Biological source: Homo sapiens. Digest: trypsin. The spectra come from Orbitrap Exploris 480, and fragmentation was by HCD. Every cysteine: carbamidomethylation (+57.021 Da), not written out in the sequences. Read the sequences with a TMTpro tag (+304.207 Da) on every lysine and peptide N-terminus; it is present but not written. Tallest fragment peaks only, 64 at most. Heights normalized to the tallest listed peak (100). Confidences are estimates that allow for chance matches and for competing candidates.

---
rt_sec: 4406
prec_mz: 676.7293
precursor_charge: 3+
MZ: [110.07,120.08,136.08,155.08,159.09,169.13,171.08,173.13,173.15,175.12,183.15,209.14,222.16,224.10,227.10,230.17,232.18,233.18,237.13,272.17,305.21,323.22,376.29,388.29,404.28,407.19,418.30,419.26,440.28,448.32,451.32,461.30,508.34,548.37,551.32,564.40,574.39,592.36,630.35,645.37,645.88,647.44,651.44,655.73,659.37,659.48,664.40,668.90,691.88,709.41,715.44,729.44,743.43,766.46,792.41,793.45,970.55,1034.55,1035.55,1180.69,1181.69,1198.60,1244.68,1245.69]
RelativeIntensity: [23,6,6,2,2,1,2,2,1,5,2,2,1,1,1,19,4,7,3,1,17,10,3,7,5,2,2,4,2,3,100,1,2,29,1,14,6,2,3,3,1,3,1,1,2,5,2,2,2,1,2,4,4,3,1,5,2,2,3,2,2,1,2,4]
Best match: VM(+15.99)IEPSGPIHVPK (confident)
Elemental formula: C80[13C]14H156N18[15N]4O24S | Theoretical neutral mass: 2027.1735 Da | Precursor mass error: -3.6 ppm | Explained intensity: 58% | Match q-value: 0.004 | From protein: Nephronectin (NPNT, Q6UXI9) | Taxon: Homo sapiens | Neutral mass: 2027.166 Da
Explained peaks: H immonium = 110.07 | internal GP = 155.08 | internal HV-CO = 209.14 | internal EP = 227.10 | internal HV = 237.13 | intact tag = 305.21 | a1+ = 376.29 | b1+ = 404.28 | y1+ = 451.32 | y2+ = 548.37 | b2+ = 551.32 | y3+ = 647.44 | b3+ = 664.40 | b4-CH4SO+ = 729.44 | b4+ = 793.45 | b7-CH4SO+ = 970.55 | b7+ = 1034.55 | b7+ isotope = 1035.55 | b9-CH4SO+ = 1180.69 | b9-CH4SO+ isotope = 1181.69 | b9+ = 1244.68